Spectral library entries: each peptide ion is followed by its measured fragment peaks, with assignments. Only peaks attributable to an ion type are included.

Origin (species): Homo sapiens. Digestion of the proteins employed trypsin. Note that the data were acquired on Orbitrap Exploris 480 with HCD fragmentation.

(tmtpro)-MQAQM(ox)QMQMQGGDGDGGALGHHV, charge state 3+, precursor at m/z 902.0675
> 110.071,0.54 [imm(H)]
> 195.088,0.06 [int. GH]
> 200.103,0.10 [int. QA]
> 255.145,0.55 [y2]
> 260.106,0.25 [int. QM]
> 275.126,0.11 [int. HH]
> 276.101,0.37 [int. QM(ox)]
> 305.215,0.12 [cleaved tag]
> 308.172,0.06 [int. LGH]
> 332.147,0.06 [int. GHH]
> 392.204,0.15 [y3]
> 407.142,0.06 [int. M(ox)QM]
> 408.259,0.08 [a1]
> 436.255,0.51 [b1]
> 449.225,0.19 [y4]
> 536.317,0.08 [a2]
> 562.310,0.13 [y5]
> 564.313,0.75 [b2]
> 607.356,0.11 [a3]
> 635.350,0.79 [b3]
> 735.415,0.16 [a4]
> 747.389,0.23 [y8]
> 763.409,1.00 [b4]
> 846.446,0.14 [b5-CH4SO]
> 910.445,0.24 [b5]
> 919.437,0.16 [y10]
> 974.505,0.13 [b6-CH4SO]
> 1038.504,0.09 [b6]
> 1148.505,0.15 [y13]
> 1259.543,0.08 [y14-NH3]
Probability correct: 0.99

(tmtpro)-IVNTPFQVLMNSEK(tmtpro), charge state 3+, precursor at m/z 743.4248
> 120.081,0.07 [imm(F)]
> 185.165,0.03 [int. VL-CO]
> 200.139,0.05 [int. QV-CO]
> 202.082,0.03 [int. NS]
> 213.160,0.03 [int. VL]
> 217.134,0.20 [int. PF-CO]
> 228.134,0.04 [int. QV]
> 245.129,0.17 [int. PF]
> 246.091,0.02 [int. MN]
> 276.135,0.05 [int. FQ]
> 305.215,0.12 [cleaved tag]
> 373.187,0.43 [int. PFQ]
> 390.304,0.09 [a1]
> 418.299,0.30 [b1]
> 451.320,0.29 [y1]
> 472.256,0.03 [int. PFQV]
> 474.235,0.03 [int. TPFQ]
> 517.367,0.28 [b2]
> 562.352,0.03 [y2-H2O]
> 580.363,0.16 [y2]
> 603.415,0.03 [a3]
> 631.410,0.46 [b3]
> 649.383,0.03 [y3-H2O]
> 667.395,0.19 [y3]
> 704.463,0.13 [a4]
> 714.447,0.21 [b4-H2O]
> 732.458,1.00 [b4]
> 763.428,0.02 [y4-H2O]
> 764.412,0.07 [y4-NH3]
> 781.438,0.19 [y4]
> 895.451,0.06 [y5-NH3]
> 912.478,0.13 [y5]
> 948.583,0.05 [a6]
> 976.579,0.20 [b6]
> 1008.535,0.03 [y6-NH3]
> 1025.562,0.05 [y6]
> 1104.637,0.10 [b7]
> 1203.707,0.02 [b8]
Probability correct: 0.99

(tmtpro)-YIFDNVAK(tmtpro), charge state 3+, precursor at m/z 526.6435
> 120.081,1.00 [imm(F)]
> 136.076,0.06 [imm(Y)]
> 230.077,0.06 [int. DN]
> 235.108,0.03 [int. FD-CO]
> 263.103,0.13 [int. FD]
> 305.215,0.21 [cleaved tag]
> 377.145,0.02 [int. FDN]
> 440.283,0.17 [a1]
> 451.320,0.52 [y1]
> 468.278,0.80 [b1]
> 504.347,0.02 [y2-H2O]
> 522.357,0.73 [y2]
> 553.367,0.10 [a2]
> 581.361,0.67 [b2]
> 621.425,0.03 [y3]
> 700.433,0.04 [a3]
> 728.431,0.14 [b3]
> 843.456,0.38 [b4]
> 929.505,0.05 [a5]
> 957.500,0.15 [b5]
Probability correct: 0.99

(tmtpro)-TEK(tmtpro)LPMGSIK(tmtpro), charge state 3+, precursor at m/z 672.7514
> 305.214,0.80 [cleaved tag]
> 406.262,0.17 [b1]
> 451.320,0.80 [y1]
> 484.307,0.30 [b3++]
> 532.338,0.10 [b4-NH3++]
> 535.301,0.21 [b2]
> 540.848,0.29 [b4++]
> 564.404,0.12 [y2]
> 651.435,0.12 [y3]
> 708.457,0.35 [y4]
> 839.498,0.15 [y5]
> 918.533,0.09 [y6-H2O]
> 936.550,1.00 [y6]
> 967.610,0.14 [b3]
> 1049.631,0.12 [y7]
> 1080.680,0.10 [b4]
Probability correct: 0.99

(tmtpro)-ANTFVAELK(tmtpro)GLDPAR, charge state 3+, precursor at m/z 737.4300
> 112.087,0.05 [imm(R-NH3)]
> 120.081,0.29 [imm(F)]
> 158.093,0.14 [y1-NH3]
> 175.119,0.55 [y1]
> 305.215,0.24 [cleaved tag]
> 325.198,0.03 [y3-H2O]
> 326.183,0.07 [y3-NH3]
> 343.209,1.00 [y3]
> 376.251,0.09 [b1]
> 490.295,0.05 [b2]
> 591.342,0.08 [b3]
> 732.459,0.06 [int. ELK(tmtpro)G]
> 837.480,0.06 [b5]
> 1373.813,0.04 [y10]
> 1472.876,0.03 [y11]
Probability correct: 0.99